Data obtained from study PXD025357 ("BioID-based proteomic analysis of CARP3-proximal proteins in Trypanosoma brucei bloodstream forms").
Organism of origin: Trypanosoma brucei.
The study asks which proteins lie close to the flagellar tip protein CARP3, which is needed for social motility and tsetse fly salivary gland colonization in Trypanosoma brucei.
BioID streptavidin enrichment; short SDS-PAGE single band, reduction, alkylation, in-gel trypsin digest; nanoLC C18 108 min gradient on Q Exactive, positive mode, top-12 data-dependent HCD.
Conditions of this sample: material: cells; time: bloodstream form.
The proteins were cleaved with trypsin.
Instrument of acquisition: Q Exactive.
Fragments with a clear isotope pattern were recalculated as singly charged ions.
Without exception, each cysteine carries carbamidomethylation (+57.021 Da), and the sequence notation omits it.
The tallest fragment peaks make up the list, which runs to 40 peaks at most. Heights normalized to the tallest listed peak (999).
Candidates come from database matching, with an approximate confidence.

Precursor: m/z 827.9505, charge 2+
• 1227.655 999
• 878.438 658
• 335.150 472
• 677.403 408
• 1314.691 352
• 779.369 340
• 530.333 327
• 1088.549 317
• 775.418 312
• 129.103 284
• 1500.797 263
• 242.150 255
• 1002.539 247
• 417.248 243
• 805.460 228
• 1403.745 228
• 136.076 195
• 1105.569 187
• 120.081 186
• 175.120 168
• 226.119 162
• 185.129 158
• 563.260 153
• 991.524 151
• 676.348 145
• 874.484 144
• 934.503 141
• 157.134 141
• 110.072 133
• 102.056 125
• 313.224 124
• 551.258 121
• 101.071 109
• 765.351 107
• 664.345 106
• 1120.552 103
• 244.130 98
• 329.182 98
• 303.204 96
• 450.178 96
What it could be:
1. ALGVSPQQVVIIDCR (0.99)
Calculated monoisotopic mass: 1653.8872 Da; Precursor mass error: -0.5 ppm; Cleavages seen: 12 of 14; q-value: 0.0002; Taxon: Trypanosoma brucei; Residues the ladder does not order: A1-L2, P6-Q7
Fragment assignments: y10+ 1227.655; y2+ 335.150; y11+ 1314.691; y6+ 775.418; b3+ 242.150; y8+ 1002.539; y1+ 175.120; int. GVS-H2O 226.119; b2+ 185.129; y4+ 563.260; y5+ 676.348; y7+ 874.484; a2+ 157.134; immonium Q 101.071; int. GVS 244.130; y3+ 450.178